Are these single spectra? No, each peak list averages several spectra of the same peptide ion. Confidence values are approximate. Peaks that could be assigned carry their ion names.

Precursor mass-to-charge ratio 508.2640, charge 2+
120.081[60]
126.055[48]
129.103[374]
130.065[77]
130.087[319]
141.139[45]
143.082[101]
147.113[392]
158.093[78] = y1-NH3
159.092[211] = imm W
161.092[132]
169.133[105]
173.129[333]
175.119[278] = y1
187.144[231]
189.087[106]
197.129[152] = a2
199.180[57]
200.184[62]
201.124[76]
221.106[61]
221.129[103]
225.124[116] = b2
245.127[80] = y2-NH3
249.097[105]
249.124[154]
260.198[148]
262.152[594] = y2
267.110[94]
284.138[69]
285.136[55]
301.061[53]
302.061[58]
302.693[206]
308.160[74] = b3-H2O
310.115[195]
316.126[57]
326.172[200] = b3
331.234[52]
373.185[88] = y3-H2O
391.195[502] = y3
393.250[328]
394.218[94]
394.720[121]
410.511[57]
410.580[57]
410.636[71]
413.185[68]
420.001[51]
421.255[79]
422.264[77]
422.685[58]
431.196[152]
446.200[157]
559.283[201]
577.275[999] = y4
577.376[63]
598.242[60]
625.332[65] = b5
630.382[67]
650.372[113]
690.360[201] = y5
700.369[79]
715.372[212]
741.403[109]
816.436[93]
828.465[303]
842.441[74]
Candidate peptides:
1) E[Glu->pyro-Glu]LTLWESR (0.99)
PTMs: cyclisation to pyroglutamate on E1
Elemental formula: C46H70N12O14
Intensity explained: 35%
Backbone bonds with an ion: 6 of 7
From protein: Stringent starvation protein A (sspA, P0ACA3)
Residues: 66-73
Organism: Escherichia coli
Order not shown by the fragments: E1-L2

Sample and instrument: The sample derives from Escherichia coli. The technique used to fragment the peptides was HCD.